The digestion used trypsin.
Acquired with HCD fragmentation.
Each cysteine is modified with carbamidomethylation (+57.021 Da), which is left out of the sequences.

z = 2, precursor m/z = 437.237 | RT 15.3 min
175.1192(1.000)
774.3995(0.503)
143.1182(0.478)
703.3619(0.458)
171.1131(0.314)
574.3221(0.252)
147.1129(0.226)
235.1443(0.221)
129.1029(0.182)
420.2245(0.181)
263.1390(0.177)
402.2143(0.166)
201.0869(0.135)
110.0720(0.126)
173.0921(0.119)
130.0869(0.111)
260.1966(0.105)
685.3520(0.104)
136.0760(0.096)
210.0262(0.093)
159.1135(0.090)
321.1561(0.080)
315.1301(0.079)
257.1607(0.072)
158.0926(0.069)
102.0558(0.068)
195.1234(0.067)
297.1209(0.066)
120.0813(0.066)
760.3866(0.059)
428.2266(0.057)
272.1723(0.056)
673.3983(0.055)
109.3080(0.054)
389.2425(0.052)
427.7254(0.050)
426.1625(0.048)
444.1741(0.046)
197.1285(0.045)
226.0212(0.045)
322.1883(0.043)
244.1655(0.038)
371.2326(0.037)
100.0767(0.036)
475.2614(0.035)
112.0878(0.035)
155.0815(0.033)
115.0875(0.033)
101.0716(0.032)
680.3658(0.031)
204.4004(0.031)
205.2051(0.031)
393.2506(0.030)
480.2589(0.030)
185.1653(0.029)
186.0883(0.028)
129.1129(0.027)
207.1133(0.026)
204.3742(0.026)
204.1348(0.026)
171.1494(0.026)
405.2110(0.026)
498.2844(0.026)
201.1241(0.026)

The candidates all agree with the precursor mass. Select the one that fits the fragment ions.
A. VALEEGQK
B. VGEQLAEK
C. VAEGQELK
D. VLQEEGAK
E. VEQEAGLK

C
b and y ions matched to peaks: 4 for A, 2 for B, 7 for C, 2 for D and 3 for E.

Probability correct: 99%
Annotation: immonium Q at 101.0716, immonium E at 102.0558, y1-H2O at 129.1029, y1-NH3 at 130.0869, a2 at 143.1182, y1 at 147.1129, b2 at 171.1131, y2 at 260.1966, internal EGQ-H2O at 297.1209, internal EGQ at 315.1301, y3-H2O at 371.2326, y3 at 389.2425, internal EGQE at 444.1741, y5 at 574.3221, y6-H2O at 685.3520, y6 at 703.3619, y7 at 774.3995